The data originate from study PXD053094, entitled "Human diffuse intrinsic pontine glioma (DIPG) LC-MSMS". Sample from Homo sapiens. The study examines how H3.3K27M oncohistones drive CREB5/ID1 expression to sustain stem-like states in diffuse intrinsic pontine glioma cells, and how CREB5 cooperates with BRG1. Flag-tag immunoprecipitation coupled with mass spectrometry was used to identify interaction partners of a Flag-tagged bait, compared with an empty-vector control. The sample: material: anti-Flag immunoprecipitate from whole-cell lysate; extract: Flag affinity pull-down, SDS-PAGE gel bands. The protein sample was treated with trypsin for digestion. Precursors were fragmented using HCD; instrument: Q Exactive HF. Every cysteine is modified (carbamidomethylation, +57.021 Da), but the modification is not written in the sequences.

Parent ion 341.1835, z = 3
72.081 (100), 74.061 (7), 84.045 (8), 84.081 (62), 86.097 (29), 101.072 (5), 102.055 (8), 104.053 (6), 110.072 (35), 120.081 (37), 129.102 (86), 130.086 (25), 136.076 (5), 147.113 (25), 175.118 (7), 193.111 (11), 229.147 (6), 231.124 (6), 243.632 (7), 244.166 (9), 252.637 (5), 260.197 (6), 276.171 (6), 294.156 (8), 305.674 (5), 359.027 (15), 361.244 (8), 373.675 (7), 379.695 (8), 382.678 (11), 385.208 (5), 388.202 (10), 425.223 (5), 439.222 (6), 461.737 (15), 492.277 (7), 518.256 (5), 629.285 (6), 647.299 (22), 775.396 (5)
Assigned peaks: 147.113 (y1 +K); 74.061 (y1^2); 518.256 (y4 +ENQ); 647.299 (y5 +E); 775.396 (y6 +K); 388.202 (y6^2); 461.737 (y7^2 +F); 129.102 (y1-18); 130.086 (y1-17); 629.285 (y5-18); 72.081 (immonium V); 84.045 (immonium E-18); 84.081 (immonium K-17); 101.072 (immonium Q); 102.055 (immonium E); 120.081 (immonium F)
Best candidate: VFKEENQK
Confidence: firm, 99%
Calculated mass: 1020.5240 Da
Precursor error: +4.6 ppm
Matched intensity: 66%
Backbone bonds with an ion: 5 of 7
Protein: Bcl-2-associated transcription factor 1 (BCLAF1, Q9NYF8)
Location: 674-681
Organism: Homo sapiens